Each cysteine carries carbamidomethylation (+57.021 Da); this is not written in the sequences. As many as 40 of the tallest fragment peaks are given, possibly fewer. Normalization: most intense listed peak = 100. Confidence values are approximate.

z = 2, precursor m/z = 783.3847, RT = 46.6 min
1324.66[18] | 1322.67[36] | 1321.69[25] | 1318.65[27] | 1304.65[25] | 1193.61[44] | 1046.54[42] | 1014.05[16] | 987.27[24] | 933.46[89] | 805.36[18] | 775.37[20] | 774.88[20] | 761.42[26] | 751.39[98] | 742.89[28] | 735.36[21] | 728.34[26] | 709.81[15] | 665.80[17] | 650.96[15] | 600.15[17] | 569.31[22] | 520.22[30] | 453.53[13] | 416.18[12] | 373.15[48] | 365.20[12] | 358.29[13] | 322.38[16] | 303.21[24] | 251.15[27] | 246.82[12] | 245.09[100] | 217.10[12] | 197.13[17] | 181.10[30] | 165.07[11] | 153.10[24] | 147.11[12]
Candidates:
1. PM[Oxidation]QFLGDEETVRK [moderate]
2. P[Oxidation]MQFLGDEETVRK [very low]
The site of the modification is ambiguous.
Protein: Phosphoglycerate mutase 1 (Pgam1, Q9DBJ1)
Protein positions: 229-241
Observed mass: 1564.755 Da
Fragment annotation (first sequence):
147.11  y(1)
181.10  b(2)-CH4SO
217.10  a(2)
245.09  b(2)
303.21  y(2)
373.15  b(3)
520.22  b(4)
569.31  b(5)-CH4SO
751.39  prec-CH4SO 2+
761.42  y(6)
774.88  prec-NH3 2+
805.36  b(7)
933.46  y(8)
1046.54  y(9)
1193.61  y(10)
1304.65  y(11)-NH3
1321.69  y(11)

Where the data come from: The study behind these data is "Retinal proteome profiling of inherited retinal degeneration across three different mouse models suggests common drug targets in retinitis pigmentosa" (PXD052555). Organism(s): Mus musculus. Sample details: material: retina; genotype: wild type; health: healthy; time: postnatal day 38; setting: dark rearing to postnatal day 28, then cyclic light rearing for 9 days; sex: female. Proteolytic enzyme: trypsin. Mass spectrometer: Q Exactive. Fragmentation method: HCD.